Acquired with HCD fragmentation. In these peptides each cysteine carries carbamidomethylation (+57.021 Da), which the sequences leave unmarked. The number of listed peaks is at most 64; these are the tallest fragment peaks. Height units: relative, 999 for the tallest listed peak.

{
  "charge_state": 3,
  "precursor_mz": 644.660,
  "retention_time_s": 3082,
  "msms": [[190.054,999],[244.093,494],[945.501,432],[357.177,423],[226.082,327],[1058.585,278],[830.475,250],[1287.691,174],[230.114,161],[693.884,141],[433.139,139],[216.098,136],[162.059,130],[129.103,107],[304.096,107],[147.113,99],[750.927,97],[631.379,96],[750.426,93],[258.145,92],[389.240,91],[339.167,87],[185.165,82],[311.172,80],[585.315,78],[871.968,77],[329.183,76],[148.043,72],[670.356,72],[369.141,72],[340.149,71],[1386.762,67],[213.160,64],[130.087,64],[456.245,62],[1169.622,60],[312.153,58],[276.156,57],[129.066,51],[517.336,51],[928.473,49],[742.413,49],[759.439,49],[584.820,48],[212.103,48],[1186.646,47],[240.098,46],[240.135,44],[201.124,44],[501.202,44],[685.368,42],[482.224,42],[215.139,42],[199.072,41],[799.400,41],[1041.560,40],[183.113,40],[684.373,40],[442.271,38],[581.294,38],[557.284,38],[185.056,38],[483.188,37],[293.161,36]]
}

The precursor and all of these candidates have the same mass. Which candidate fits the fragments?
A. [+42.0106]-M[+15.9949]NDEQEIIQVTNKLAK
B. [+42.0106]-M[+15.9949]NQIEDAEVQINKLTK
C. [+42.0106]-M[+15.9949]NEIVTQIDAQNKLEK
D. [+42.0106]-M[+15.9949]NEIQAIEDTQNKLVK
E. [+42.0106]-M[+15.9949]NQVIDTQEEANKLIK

Answer: C, [+42.0106]-M[+15.9949]NEIVTQIDAQNKLEK. The b and y ion matches total 4 for A, 5 for B, 18 for C, 8 for D and 5 for E.

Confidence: 90%
What each peak is: 129.103 is y1-H2O, 130.087 is y1-NH3, 147.113 is y1, 162.059 is a1, 183.113 is internal-VT-H2O, 185.165 is internal-IV-CO, 190.054 is b1, 201.124 is internal-VT, 212.103 is internal-TQ-H2O, 213.160 is internal-IV, 216.098 is internal-NE-CO, 226.082 is internal-NE-H2O, 230.114 is internal-TQ, 240.098 is b2-CH4SO, 244.093 is internal-NE, 258.145 is y2-H2O, 276.156 is y2, 304.096 is b2, 311.172 is internal-VTQ-H2O, 329.183 is internal-VTQ, 339.167 is internal-NEI-H2O, 357.177 is internal-NEI, 369.141 is b3-CH4SO, 389.240 is y3, 433.139 is b3, 456.245 is internal-NEIV, 482.224 is b4-CH4SO, 517.336 is y4, 581.294 is b5-CH4SO, 584.820 is y10-H2O²⁺, 585.315 is y10-NH3²⁺, 631.379 is y5, 685.368 is y12-NH3²⁺, 693.884 is y12²⁺, 742.413 is y6-NH3, 750.426 is y13²⁺, 750.927 is y13²⁺ iso1, 759.439 is y6, 830.475 is y7, 871.968 is y15²⁺, 928.473 is y8-NH3, 945.501 is y8, 1041.560 is y9-NH3, 1058.585 is y9, 1169.622 is y10-NH3, 1186.646 is y10, 1287.691 is y11, 1386.762 is y12